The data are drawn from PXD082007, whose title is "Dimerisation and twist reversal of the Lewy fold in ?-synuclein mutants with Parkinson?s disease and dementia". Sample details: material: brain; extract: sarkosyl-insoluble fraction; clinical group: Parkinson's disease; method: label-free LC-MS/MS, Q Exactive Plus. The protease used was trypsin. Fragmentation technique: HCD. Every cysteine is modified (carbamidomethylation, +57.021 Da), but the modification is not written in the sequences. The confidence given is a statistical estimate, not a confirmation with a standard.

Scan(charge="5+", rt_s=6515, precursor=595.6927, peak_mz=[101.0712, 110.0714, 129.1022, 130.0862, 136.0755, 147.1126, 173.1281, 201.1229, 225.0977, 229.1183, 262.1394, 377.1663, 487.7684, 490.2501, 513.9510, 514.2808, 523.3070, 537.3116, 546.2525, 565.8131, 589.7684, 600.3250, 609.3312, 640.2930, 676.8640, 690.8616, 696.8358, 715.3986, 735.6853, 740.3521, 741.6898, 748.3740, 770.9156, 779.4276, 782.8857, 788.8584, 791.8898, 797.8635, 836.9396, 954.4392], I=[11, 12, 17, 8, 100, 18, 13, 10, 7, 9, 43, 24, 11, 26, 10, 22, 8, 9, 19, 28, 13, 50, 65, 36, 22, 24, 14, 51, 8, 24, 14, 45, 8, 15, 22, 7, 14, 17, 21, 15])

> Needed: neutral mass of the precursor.
(m/z − 1.00728) × 5 = 2973.427 Da.

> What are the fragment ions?
y1 (147.1126) | y2 (262.1394) | y3 (377.1663) | y4 (490.2501) | y8 (954.4392) | y9 2+ (546.2525) | y10 2+ (589.7684) | y11 2+ (640.2930) | y12 2+ (696.8358) | y13 2+ (740.3521) | y14 2+ (797.8635) | b7 2+ (487.7684) | b9 2+ (565.8131) | b10 2+ (609.3312) | b11 2+ (690.8616) | b12 2+ (748.3740) | b13 2+ (791.8898) | b19 3+ (741.6898) | y1-H2O (129.1022) | y1-NH3 (130.0862) | y14-H2O 2+ (788.8584) | b10-H2O 2+ (600.3250) | b13-H2O 2+ (782.8857) | internal-TV-CO (173.1281) | internal-TV (201.1229) | internal-SH (225.0977) | internal-ID (229.1183) | immonium H (110.0714) | immonium Y (136.0755)

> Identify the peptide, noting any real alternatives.
* RLFRHYTVGSYDSLTSHSDYVIDDK 99%

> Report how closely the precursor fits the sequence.
+0.5 ppm, based on a calculated m/z of 595.6924.

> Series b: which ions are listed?
b7, b9, b10, b11, b12, b13 and b19.

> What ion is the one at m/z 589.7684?
The peak at m/z 589.7684 is assigned to y10 2+, which represents the last 10 residues (SHSDYVIDDK), charge 2+.

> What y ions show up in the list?
y1, y2, y3, y4, y8, y9, y10, y11, y12, y13 and y14.